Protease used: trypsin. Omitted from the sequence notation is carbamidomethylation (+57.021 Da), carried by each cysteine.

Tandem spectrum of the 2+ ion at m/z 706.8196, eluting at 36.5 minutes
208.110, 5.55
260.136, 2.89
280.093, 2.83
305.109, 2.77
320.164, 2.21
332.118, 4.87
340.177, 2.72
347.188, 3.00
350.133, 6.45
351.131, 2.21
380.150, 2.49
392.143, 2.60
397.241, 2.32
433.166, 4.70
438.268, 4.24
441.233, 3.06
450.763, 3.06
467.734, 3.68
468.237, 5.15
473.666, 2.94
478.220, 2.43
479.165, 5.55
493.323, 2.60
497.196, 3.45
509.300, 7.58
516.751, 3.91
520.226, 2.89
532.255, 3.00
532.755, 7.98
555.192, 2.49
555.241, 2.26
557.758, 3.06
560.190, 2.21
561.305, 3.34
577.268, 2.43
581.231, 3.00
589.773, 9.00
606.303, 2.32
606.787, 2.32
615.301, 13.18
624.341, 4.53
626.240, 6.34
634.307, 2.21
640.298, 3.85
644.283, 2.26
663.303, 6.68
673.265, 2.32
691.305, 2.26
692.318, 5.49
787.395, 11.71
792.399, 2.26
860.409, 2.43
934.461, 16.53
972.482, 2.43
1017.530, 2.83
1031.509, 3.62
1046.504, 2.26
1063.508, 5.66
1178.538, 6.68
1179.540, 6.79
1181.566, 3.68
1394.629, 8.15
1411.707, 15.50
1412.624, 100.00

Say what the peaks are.
1412.624 p
934.461 y7
787.395 y6
589.773 y9^2+
509.300 y4
1179.540 y9 13C
663.303 y10^2+
1178.538 y9
350.133 b3
626.240 b5
1063.508 y8
332.118 b3-H2O
624.341 y5
438.268 y3
467.734 y7^2+
532.255 y8^2+
392.143 internal FDE

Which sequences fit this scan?
SFDEFYDAYKK (prob. 0.99)

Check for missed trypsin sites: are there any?
1 in total, after K10.

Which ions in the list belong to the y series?
y3, y4, y5, y6, y7, y8, y9 and y10.

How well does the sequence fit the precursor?
Expected m/z 706.8221; deviation -3.5 ppm.